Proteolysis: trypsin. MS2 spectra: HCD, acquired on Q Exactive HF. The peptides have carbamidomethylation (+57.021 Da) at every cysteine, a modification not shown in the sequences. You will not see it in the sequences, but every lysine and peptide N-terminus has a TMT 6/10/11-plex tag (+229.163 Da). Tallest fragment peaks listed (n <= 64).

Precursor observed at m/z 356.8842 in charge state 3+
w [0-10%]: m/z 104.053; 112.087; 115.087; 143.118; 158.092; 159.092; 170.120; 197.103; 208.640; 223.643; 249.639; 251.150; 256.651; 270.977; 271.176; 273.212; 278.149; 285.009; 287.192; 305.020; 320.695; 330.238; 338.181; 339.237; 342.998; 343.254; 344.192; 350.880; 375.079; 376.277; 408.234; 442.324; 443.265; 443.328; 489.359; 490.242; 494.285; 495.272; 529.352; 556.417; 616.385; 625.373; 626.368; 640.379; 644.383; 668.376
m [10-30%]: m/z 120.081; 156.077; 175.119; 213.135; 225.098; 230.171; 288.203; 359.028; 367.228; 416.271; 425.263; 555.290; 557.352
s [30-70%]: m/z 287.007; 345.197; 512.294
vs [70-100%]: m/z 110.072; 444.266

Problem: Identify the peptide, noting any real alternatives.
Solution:
#1 DVLSHLR (confidence 99%)

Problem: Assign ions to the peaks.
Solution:
175.12 y1
288.20 y2
425.26 y3
213.14 y3^2
512.29 y4
256.65 y4^2
625.37 y5
345.20 b1
444.27 b2
557.35 b3
644.38 b4
158.09 y1-17
271.18 y2-17
408.23 y3-17
494.29 y4-18
495.27 y4-17
626.37 b4-18
416.27 a2
529.35 a3
616.39 a4
350.88 p-18^3
197.10 internal-SH-28
225.10 internal-SH
251.15 internal-HL
338.18 internal-LSH
110.07 imm. H
112.09 imm. R-17
230.17 intact tag

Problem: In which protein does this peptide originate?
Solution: RUN and FYVE domain containing 2 (Rufy2, A0A0G2K4D6), residues 599 to 605.

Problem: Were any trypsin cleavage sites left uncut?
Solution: No, none.

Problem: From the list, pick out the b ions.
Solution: b1, b2, b3 and b4.

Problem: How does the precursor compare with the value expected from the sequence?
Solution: The deviation from the calculated m/z of 356.8836 is +1.6 ppm.